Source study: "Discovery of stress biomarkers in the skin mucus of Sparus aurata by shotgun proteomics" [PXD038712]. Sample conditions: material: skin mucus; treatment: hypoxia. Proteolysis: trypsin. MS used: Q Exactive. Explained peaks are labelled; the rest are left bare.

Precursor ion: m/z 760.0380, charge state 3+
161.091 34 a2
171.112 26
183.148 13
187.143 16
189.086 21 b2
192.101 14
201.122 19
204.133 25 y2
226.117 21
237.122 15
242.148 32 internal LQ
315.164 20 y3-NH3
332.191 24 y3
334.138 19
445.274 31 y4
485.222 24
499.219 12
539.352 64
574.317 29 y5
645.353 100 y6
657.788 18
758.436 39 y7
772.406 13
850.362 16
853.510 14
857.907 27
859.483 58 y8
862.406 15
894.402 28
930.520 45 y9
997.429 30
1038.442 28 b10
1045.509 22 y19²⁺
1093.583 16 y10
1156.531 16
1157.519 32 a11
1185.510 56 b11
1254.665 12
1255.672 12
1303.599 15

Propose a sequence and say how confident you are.
TSPSSRDYSGFYATIAELQGK
Assignment confidence: 99%

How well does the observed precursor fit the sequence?
With a calculated m/z of 760.0377, the error comes to +0.4 ppm.

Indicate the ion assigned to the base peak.
That peak, m/z 645.353, is y6: the last 6 residues (AELQGK), charge 1+.